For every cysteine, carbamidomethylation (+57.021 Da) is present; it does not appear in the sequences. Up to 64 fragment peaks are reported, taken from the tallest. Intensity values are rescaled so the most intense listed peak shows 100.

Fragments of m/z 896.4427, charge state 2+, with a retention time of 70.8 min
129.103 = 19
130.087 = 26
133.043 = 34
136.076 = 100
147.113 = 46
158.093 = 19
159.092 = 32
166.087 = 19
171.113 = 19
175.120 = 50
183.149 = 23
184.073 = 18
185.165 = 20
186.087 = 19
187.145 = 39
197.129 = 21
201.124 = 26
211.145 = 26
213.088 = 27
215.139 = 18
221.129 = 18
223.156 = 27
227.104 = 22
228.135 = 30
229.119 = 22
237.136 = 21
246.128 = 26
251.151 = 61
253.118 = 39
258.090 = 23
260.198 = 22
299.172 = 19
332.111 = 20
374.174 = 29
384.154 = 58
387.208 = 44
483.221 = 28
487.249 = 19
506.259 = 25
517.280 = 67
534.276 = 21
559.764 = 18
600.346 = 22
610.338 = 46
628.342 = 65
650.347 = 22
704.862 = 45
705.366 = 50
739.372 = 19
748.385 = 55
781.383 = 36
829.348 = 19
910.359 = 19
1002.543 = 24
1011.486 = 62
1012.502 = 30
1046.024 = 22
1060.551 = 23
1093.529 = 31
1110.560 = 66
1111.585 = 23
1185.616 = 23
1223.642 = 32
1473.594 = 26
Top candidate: HLYTLPGNDVINAMSF
Confidence: secure
Formula: C81H122N20O24S | Theoretical neutral mass: 1790.8662 Da | Matched intensity: 40% | Backbone bonds with an ion: 8 of 15 | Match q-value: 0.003 | Observed mass: 1790.871 Da | Order not fixed by the main ion series: H1-L2, Y3-L5, P6-D9, N12-A13
Labelled peaks:
136.076	immonium Y
1110.560	b10
628.342	b5
1011.486	b9
251.151	b2
384.154	y3
705.366	b13^2 M+1
610.338	b5-H2O
704.862	b13^2
253.118	y2
781.383	y7
1223.642	b11
1093.529	b10-NH3
483.221	internal PGNDV
223.156	a2
600.346	a5
166.087	y1
299.172	internal INA

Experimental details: Proteins were subjected to digestion with trypsin. Fragmented by HCD.